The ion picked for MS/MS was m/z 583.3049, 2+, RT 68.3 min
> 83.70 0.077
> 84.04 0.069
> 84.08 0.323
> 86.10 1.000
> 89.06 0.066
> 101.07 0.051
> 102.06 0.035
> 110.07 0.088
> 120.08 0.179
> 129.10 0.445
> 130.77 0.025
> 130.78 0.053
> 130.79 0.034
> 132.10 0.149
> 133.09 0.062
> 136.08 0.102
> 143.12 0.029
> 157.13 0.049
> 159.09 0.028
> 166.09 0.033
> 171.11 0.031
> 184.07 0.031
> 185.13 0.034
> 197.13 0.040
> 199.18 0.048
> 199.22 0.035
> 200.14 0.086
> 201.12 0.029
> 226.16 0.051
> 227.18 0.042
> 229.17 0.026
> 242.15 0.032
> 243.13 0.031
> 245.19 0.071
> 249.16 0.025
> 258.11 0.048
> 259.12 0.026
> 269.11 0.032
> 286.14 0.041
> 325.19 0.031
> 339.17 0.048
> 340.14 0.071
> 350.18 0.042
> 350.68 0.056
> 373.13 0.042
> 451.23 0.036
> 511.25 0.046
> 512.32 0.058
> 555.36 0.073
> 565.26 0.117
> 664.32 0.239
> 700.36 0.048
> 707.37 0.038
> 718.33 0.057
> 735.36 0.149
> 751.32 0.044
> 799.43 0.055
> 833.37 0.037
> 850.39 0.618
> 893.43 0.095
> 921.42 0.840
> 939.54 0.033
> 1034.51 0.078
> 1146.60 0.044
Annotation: y1+ at 132.10; y2+ at 245.19; b2+ at 269.11; b3+ at 340.14; b5+ at 565.26; b6+ at 664.32; b7+ at 735.36; b8+ at 850.39; b9+ at 921.42; b10+ at 1034.51; y2-H2O+ at 227.18; b7-NH3+ at 718.33; b8-NH3+ at 833.37; a7+ at 707.37; a9+ at 893.43; int. VA-CO at 143.12; int. AI-CO at 157.13; int. VA at 171.11; int. AI at 185.13; int. ADA at 258.11; int. VAD at 286.14; int. PQV at 325.19; int. PQVAD at 511.25; Q-NH3 immonium at 84.04; L/I immonium at 86.10; Q immonium at 101.07; H immonium at 110.07
Putative IDs:
* MHAPQVADAIL [99%]
Precursor error: -0.8 ppm
Explained intensity: 62%
Cleavages seen: 8 of 10
Precursor neutral mass: 1164.595 Da
Order taken from the database: M1-H2, P4-Q5

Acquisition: Sample origin: Homo sapiens. Sample conditions: material: lung tumor tissue; clinical group: non-small cell lung carcinoma; extract: MHC class I immunoprecipitation (W6/32), eluted peptides. Proteolytic digestion was not part of the sample preparation. Data were collected on orbitrap.